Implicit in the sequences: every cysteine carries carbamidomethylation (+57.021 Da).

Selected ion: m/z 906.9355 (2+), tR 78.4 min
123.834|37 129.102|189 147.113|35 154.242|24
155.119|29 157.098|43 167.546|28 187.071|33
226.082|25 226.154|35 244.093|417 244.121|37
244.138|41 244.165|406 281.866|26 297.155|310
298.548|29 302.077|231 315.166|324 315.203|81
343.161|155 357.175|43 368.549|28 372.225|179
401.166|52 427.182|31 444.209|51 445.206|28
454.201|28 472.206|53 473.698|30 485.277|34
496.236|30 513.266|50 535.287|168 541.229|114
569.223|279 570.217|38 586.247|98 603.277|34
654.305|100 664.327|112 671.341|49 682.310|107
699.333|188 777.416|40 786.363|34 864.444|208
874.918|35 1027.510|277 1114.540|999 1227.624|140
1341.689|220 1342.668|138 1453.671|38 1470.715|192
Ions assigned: 1114.540 -> y10 | 244.093 -> b3 | 244.165 -> y2 | 315.166 -> a4 | 569.223 -> b6-NH3 | 1027.510 -> y9 | 864.444 -> y8 | 1470.715 -> y13 | 129.102 -> y1-H2O | 699.333 -> b7 | 372.225 -> y4 | 535.287 -> y5 | 343.161 -> b4 | 1227.624 -> y11 | 664.327 -> y6 | 682.310 -> b7-NH3 | 586.247 -> b6 | 315.203 -> y3 | 472.206 -> b5 | 401.166 -> internal DGVE | 444.209 -> a5 | 671.341 -> y12++ | 157.098 -> internal GV | 357.175 -> internal ENI | 777.416 -> y7 | 1453.671 -> y13-NH3 | 226.154 -> y2-H2O | 147.113 -> y1 | 786.363 -> b8 | 187.071 -> b2 | 226.082 -> b3-H2O
Peptide call: ADGVENISYSIEYGAPK
Certainty: secure, 99%
Chemical formula: C80H121N19O29; Error: -0.7 ppm; Matched intensity: 74%; Bond coverage: 15 of 16; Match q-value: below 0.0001; Measured neutral mass: 1811.856 Da

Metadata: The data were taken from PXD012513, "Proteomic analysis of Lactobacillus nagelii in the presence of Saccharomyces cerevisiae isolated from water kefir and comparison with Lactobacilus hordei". Sample details: organism: Liquorilactobacillus hordei; strain: TMW 1.1822; material: whole culture cells; treatment: none (single culture); time: 10 hour; medium: water kefir medium. The digesting enzyme was trypsin. Run on Q Exactive HF, fragmented with HCD.